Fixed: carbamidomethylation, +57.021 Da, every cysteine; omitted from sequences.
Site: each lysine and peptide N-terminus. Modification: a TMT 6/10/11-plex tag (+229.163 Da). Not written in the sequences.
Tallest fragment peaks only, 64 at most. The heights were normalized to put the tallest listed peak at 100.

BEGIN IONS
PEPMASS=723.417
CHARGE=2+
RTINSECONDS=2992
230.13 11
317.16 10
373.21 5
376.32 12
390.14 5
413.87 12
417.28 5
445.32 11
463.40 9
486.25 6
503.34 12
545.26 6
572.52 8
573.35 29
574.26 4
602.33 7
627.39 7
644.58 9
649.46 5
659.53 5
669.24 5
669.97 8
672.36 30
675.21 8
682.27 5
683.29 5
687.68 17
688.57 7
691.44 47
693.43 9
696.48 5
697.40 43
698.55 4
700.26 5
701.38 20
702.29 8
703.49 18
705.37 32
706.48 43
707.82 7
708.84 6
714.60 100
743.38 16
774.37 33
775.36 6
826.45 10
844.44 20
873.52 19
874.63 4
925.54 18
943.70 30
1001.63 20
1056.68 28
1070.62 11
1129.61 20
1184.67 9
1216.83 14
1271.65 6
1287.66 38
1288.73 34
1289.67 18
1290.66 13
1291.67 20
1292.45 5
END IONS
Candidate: SQQVATVIQSR, probability 99%
Modified residues: only the fixed ones
Molecular formula: C58[13C]4H109N18[15N]O20
Matched intensity: 49%
Backbone bonds with an ion: 10 of 10
Protein: Vacuolar protein sorting-associated protein 35 (VPS35, Q96QK1)
Residues: 329-339
Species: Homo sapiens
Marked peaks: b1 at 317.16, y3-17 at 373.21, y3 at 390.14, a2 at 417.28, b2 at 445.32, y4-17 at 486.25, y4 at 503.34, a3 at 545.26, b3 at 573.35, b3+i at 574.26, y5 at 602.33, b4 at 672.36, y6 at 703.49, precursor-18(2+) at 714.60, b5 at 743.38, y7 at 774.37, y7+i at 775.36, b6-18 at 826.45, b6 at 844.44, y8 at 873.52, y8+i at 874.63, b7-18 at 925.54, b7 at 943.70, y9 at 1001.63, b8 at 1056.68, y10 at 1129.61, b9 at 1184.67, b10 at 1271.65

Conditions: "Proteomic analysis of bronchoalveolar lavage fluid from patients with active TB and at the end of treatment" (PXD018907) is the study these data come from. The material is from Homo sapiens. Sample details: material: bronchoalveolar lavage fluid supernatant; mixed groups: active TB pretreatment and end of treatment in one TMT set; extract: albumin and IgG depleted, C18 StageTip fractionated peptides; fraction: fraction 4. Digest: trypsin. Instrument: Orbitrap Fusion Lumos, CID. The fragment scans are low resolution (about ±0.5 m/z).